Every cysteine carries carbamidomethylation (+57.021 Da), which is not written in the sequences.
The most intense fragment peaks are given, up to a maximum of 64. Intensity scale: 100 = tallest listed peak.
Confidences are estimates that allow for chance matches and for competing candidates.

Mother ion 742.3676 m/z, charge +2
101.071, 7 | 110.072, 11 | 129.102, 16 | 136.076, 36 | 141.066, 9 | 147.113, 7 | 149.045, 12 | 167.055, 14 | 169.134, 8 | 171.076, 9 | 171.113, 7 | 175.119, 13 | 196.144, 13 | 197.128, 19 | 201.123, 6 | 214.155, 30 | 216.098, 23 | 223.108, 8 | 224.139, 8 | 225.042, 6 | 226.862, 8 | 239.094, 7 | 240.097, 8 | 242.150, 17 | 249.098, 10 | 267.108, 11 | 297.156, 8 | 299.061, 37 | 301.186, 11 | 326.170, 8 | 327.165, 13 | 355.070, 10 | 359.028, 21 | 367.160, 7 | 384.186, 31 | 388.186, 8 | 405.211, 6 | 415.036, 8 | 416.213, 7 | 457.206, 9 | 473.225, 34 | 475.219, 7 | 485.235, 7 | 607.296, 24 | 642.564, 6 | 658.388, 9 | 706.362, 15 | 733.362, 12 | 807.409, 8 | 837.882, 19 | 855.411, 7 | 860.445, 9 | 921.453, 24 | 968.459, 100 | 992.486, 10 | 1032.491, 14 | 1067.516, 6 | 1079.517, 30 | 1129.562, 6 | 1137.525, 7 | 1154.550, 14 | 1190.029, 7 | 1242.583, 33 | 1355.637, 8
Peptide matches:
  QLYSANTVGNFNR (99%)
Modifications: none
Molecular formula: C64H98N20O21
Monoisotopic mass: 1482.7215 Da
Mass error: -0.6 ppm
Order taken from the database: Q1-L2, G9-N12
Peak labels: y1+ 175.12 | y5+ 607.30 | y6+ 706.36 | y7+ 807.41 | y8+ 921.45 | y9+ 992.49 | y10+ 1079.52 | y11+ 1242.58 | b2+ 242.15 | b3+ 405.21 | b2-H2O+ 224.14 | b3-NH3+ 388.19 | b4-NH3+ 475.22 | a1+ 101.07 | a2+ 214.16 | parent-H2O++ 733.36 | imm(Y) 136.08

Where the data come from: The sample analysed here came from Homo sapiens. The sample: material: brain; extract: sarkosyl-insoluble fraction; clinical group: Parkinson's disease; method: label-free LC-MS/MS, Q Exactive Plus. Enzymatic digestion was performed using trypsin. Precursors were fragmented using HCD.